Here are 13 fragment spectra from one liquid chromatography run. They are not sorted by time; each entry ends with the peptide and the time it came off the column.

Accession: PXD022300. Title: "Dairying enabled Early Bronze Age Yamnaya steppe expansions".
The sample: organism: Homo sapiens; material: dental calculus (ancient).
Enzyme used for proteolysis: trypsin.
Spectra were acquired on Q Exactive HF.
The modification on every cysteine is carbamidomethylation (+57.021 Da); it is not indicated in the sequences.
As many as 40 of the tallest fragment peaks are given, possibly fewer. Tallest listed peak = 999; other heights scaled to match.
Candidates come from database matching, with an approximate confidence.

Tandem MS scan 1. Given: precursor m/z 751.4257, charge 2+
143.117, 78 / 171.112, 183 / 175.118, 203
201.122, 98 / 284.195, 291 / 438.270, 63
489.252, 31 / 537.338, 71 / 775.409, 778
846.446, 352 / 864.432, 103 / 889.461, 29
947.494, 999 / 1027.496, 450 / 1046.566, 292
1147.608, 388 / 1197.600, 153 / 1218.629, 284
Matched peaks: 175.118 is y1 | 775.409 is y7 | 846.446 is y8 | 947.494 is y9 | 1046.566 is y10 | 1147.608 is y11 | 171.112 is b2 | 284.195 is b3 | 438.270 is b5-18 | 537.338 is b6-18 | 143.117 is a2 | 201.122 is int(TV)
Top hit: GILATVTAPM(+15.99)TAALR (very high)
Eluted at 64.7 min

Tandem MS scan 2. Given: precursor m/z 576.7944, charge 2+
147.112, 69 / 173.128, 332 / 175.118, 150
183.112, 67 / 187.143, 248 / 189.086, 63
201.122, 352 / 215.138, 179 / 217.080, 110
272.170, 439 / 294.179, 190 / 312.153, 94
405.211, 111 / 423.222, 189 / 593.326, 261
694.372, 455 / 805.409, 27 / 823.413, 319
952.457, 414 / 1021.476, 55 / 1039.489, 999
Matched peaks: 147.112 is y1 | 294.179 is y2 | 423.222 is y3 | 593.326 is y5 | 694.372 is y6 | 823.413 is y7 | 952.457 is y8 | 1039.489 is y9 | 201.122 is b2 | 405.211 is y3-18 | 805.409 is y7-18 | 1021.476 is y9-18 | 183.112 is b2-18 | 312.153 is b3-18 | 173.128 is a2 | 189.086 is int(SE-28) | 217.080 is int(SE)
Top hit: ISEETGIEFK (very high)
Eluted at 34.1 min

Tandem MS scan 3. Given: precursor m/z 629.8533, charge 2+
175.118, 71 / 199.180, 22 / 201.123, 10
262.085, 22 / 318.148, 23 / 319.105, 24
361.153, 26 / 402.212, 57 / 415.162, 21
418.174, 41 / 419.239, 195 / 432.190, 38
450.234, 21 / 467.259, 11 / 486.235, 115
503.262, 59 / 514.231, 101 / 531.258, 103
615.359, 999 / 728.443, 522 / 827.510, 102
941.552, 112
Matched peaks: 175.118 is y1 | 419.239 is y3 | 615.359 is y5 | 728.443 is y6 | 827.510 is y7 | 941.552 is y8 | 318.148 is b3 | 432.190 is b4 | 531.258 is b5 | 402.212 is y3-17 | 415.162 is b4-17 | 467.259 is b5-64 | 514.231 is b5-17 | 503.262 is a5 | 262.085 is int(M(+15.99)N) | 319.105 is int(GM(+15.99)N) | 361.153 is int(M(+15.99)NV) | 418.174 is int(GM(+15.99)NV)
Top hit: LGM(+15.99)NVIPVPFR (very high)
Eluted at 64.1 min

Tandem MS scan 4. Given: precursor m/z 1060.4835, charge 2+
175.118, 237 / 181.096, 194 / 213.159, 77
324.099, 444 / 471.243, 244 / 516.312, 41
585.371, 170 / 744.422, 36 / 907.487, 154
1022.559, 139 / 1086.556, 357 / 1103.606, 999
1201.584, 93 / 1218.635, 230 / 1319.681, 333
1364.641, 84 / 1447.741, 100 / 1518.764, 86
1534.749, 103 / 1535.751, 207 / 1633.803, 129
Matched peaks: 175.118 is y1 | 516.312 is y4 | 744.422 is y6 | 907.487 is y7 | 1103.606 is y9 | 1218.635 is y10 | 1319.681 is y11 | 1447.741 is y12 | 1518.764 is y13 | 1633.803 is y14 | 324.099 is b2 | 213.159 is int(LV) | 471.243 is int(LDEL)
Top hit: YCYDAQTDPVYLDELVR (very high)
Eluted at 63.3 min

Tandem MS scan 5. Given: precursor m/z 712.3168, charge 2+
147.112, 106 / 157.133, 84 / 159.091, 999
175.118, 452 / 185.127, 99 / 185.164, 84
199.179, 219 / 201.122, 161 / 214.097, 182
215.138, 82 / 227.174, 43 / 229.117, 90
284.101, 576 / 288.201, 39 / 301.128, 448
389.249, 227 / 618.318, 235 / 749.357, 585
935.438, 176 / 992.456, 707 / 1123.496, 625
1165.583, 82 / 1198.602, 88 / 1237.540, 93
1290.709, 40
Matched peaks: 175.118 is y1 | 288.201 is y2 | 389.249 is y3 | 618.318 is y5 | 749.357 is y6 | 935.438 is y7 | 992.456 is y8 | 1123.496 is y9 | 1237.540 is y10 | 301.128 is b2 | 284.101 is b2-17 | 215.138 is int(TL) | 159.091 is immonium W
Top hit: WNMGWMNDTLR (very high)
Eluted at 63.7 min

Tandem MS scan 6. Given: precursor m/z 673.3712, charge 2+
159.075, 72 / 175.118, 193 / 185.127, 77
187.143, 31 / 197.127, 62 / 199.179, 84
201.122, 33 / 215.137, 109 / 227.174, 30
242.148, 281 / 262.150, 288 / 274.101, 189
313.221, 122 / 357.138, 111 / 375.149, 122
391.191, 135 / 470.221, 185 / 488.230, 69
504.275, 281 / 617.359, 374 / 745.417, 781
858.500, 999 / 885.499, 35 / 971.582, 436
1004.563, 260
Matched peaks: 175.118 is y1 | 262.150 is y2 | 391.191 is y3 | 504.275 is y4 | 617.359 is y5 | 745.417 is y6 | 858.500 is y7 | 971.582 is y8 | 159.075 is b2 | 274.101 is b3 | 375.149 is b4 | 488.230 is b5 | 357.138 is b4-18 | 470.221 is b5-18 | 187.143 is int(TL-28) | 197.127 is int(TL-18) | 199.179 is int(LL-28) | 215.137 is int(TL) | 227.174 is int(LL) | 242.148 is int(LQ)
Top hit: TGDTLLQILESR (very high)
Eluted at 67.0 min

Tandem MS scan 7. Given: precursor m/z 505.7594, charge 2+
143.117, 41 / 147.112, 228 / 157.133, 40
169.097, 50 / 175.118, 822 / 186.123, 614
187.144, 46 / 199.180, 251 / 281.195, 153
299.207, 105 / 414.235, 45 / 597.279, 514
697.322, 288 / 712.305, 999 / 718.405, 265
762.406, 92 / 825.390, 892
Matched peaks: 175.118 is y1 | 597.279 is y5 | 712.305 is y6 | 825.390 is y7 | 186.123 is b2 | 299.207 is b3 | 414.235 is b4 | 169.097 is b2-17 | 281.195 is b3-18
Top hit: GKLDGYAMR (very high)
Eluted at 18.3 min

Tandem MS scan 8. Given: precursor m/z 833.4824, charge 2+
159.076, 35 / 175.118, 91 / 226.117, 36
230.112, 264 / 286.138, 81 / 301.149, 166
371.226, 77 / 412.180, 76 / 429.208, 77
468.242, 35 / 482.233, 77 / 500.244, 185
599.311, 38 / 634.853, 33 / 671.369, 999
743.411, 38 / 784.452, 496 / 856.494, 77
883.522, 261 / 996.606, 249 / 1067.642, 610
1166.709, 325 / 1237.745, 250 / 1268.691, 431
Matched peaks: 671.369 is y6 | 784.452 is y7 | 883.522 is y8 | 996.606 is y9 | 1067.642 is y10 | 1166.709 is y11 | 1237.745 is y12 | 159.076 is b2 | 230.112 is b3 | 301.149 is b4 | 429.208 is b5 | 500.244 is b6 | 599.311 is b7 | 412.180 is b5-17 | 482.233 is b6-18 | 226.117 is int(PQ) | 468.242 is int(PQLE)
Top hit: TGAAQAVALVLPQLEGK (very high)
Eluted at 65.6 min

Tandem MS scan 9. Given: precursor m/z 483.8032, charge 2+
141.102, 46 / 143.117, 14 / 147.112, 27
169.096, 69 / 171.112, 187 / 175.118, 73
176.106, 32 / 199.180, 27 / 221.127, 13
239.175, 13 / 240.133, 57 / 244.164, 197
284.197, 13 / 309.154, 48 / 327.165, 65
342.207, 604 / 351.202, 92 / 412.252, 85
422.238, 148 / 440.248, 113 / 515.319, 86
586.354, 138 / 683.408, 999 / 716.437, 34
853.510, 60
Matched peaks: 147.112 is y1 | 244.164 is y2 | 515.319 is y5 | 586.354 is y6 | 683.408 is y7 | 342.207 is y7(2+) | 853.510 is y9 | 171.112 is b2 | 284.197 is b3 | 143.117 is a2 | 141.102 is int(PA-28) | 169.096 is int(PA) | 240.133 is int(PAA) | 327.165 is int(PAAS) | 440.248 is int(PAASL)
Top hit: IGIPAASLPK (very high)
Eluted at 44.1 min

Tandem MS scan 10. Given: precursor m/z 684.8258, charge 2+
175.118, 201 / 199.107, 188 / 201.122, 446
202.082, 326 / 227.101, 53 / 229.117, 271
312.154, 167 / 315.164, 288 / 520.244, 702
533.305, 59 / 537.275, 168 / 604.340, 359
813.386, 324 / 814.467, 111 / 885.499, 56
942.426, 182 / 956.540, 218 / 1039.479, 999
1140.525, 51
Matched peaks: 175.118 is y1 | 537.275 is y4 | 813.386 is y6 | 942.426 is y7 | 1039.479 is y8 | 520.244 is y8(2+) | 1140.525 is y9 | 229.117 is b2 | 312.154 is b3-18 | 201.122 is a2 | 199.107 is int(TP) | 227.101 is int(PE)
Top hit: EVTPEEFAQYR (very high)
Apparently also in the isolation window: SNLVAAGPIDTIAK, 2+, precursor 685.39. Ions: 202.082 is b2 | 315.164 is b3 | 814.467 is y8 | 885.499 is y9 | 956.540 is y10
Eluted at 40.6 min

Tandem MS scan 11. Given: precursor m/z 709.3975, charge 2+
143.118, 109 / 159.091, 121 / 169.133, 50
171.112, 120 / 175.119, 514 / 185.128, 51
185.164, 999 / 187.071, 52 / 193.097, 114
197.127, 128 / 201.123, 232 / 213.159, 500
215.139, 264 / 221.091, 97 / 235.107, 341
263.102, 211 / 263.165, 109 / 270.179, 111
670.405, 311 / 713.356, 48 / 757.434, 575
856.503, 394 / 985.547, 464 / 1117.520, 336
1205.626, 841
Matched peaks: 175.119 is y1 | 670.405 is y5 | 757.434 is y6 | 856.503 is y7 | 985.547 is y8 | 1205.626 is y10 | 213.159 is b2 | 270.179 is b3 | 185.164 is a2 | 169.133 is int(PV-28) | 193.097 is int(GY-28) | 197.127 is int(PV) | 221.091 is int(GY) | 159.091 is immonium W
Top hit: LVGYEVSPVLWR (very high)
Eluted at 64.1 min

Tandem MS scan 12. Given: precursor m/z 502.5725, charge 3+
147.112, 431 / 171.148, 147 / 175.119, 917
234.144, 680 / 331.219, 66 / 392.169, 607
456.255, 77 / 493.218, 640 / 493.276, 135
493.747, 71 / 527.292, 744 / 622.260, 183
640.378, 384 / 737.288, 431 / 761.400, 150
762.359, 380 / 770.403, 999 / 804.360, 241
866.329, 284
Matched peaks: 175.119 is y1 | 392.169 is y3 | 493.218 is y4 | 622.260 is y5 | 737.288 is y6 | 866.329 is y7 | 456.255 is b4 | 527.292 is b5 | 640.378 is b6
Top hit: KAQQALEDETGCR (very high)
Eluted at 14.5 min

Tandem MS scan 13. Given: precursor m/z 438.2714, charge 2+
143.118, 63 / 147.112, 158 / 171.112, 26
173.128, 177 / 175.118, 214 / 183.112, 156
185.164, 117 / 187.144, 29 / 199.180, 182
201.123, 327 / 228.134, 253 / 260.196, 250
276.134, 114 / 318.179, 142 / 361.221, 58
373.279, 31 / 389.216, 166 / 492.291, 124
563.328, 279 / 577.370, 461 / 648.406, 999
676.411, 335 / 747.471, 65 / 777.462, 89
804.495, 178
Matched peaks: 147.112 is y1 | 260.196 is y2 | 373.279 is y3 | 577.370 is y5 | 648.406 is y6 | 747.471 is y7 | 804.495 is y8 | 228.134 is b3 | 143.118 is int(VA-28) | 171.112 is int(VA) | 276.134 is int(AGF) | 318.179 is int(GFL) | 389.216 is int(AGFL)
Top hit: AGVAGFLLK (very high)
Eluted at 53.7 min